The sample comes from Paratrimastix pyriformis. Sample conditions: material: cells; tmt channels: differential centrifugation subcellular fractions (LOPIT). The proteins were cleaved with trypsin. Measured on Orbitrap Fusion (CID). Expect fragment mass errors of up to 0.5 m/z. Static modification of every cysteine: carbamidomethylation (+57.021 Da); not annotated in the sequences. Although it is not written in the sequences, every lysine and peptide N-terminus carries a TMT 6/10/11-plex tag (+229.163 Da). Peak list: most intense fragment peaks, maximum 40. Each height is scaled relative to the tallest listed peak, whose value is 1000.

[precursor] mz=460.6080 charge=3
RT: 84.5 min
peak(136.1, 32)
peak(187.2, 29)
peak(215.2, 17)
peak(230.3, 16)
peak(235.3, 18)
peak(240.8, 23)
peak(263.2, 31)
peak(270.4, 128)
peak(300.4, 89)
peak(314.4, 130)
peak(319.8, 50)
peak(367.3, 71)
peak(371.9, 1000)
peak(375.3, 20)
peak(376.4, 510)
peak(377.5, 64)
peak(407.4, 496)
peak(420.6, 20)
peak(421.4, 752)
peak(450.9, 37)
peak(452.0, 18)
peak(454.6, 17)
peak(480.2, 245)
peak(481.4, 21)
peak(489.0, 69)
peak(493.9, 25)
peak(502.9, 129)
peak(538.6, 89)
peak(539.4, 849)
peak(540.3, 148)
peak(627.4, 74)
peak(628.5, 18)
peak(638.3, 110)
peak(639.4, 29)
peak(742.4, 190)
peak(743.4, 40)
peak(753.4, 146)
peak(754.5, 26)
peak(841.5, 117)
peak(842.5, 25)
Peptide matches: {"HIFDVYK": "firm"}
Chemical formula: C61[13C]8H104N12[15N]2O15
Mass error: +0.5 ppm
Precursor neutral mass: 1378.802 Da
Residues whose order the peaks leave open: none
Peak identities:
* 376.4 = y1
* 539.4 = y2
* 270.4 = y2^2
* 638.3 = y3
* 319.8 = y3^2
* 753.4 = y4
* 450.9 = y5^2
* 367.3 = b1
* 480.2 = b2
* 240.8 = b2^2
* 627.4 = b3
* 314.4 = b3^2
* 742.4 = b4
* 371.9 = b4^2
* 841.5 = b5
* 421.4 = b5^2
* 502.9 = b6^2
* 493.9 = b6-H2O^2
* 136.1 = immonium Y
* 377.5 = y1 iso1
* 481.4 = b2 iso1
* 540.3 = y2 iso1
* 628.5 = b3 iso1
* 639.4 = y3 iso1
* 743.4 = b4 iso1
* 754.5 = y4 iso1
* 842.5 = b5 iso1